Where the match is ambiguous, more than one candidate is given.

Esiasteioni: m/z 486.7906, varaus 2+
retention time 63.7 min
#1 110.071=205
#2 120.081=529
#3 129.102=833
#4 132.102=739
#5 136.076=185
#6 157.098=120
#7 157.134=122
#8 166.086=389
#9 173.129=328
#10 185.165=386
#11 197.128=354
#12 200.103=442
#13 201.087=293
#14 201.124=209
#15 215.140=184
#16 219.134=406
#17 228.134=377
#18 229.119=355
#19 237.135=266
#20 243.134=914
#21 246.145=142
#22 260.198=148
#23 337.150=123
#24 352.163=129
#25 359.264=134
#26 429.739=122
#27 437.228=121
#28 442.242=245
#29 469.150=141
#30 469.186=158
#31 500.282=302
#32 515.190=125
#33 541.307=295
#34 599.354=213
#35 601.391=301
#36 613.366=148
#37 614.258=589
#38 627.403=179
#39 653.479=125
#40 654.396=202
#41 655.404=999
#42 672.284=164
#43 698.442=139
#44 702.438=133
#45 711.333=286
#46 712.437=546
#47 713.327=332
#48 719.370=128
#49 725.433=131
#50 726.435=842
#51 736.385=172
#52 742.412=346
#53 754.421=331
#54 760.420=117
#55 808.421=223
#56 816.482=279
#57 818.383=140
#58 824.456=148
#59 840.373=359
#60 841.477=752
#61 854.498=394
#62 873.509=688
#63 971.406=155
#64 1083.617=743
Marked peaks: 132.102 (y1 +I), 601.391 (y5), 702.438 (y6 +T), 816.482 (y7 +N), 873.509 (y8 +G), 157.098 (b2 +VG), 500.282 (b5 +NTK), 599.354 (b6 +V), 712.437 (b7 +L), 841.477 (b8 +E), 243.134 (y2-H2O), 824.456 (b8-NH3), 129.102 (a2)
Putative peptide: VGNTKVLEI (99%)
PTMs: none | Precursor error: +1.5 ppm | Intensity explained: 30% | Bonds covered: 8 of 8 | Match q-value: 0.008 | Protein: Nuclear factor of activated T-cells, cytoplasmic 2 (NFATC2, Q13469) | Taxon: Homo sapiens | Observed mass: 971.567 Da

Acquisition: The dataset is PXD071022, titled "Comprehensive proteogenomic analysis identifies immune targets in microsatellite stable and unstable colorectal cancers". The sample originates from Homo sapiens. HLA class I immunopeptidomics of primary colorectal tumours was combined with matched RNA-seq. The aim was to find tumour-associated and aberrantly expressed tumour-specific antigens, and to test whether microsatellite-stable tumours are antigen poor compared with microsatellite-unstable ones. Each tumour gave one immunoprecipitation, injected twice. Sample details: material: primary tumor tissue (colon); clinical group: colorectal adenocarcinoma; extract: HLA class I peptides (W6/32 immunoprecipitation). The workflow contained no protease digestion step. MS instrument: Orbitrap Ascend.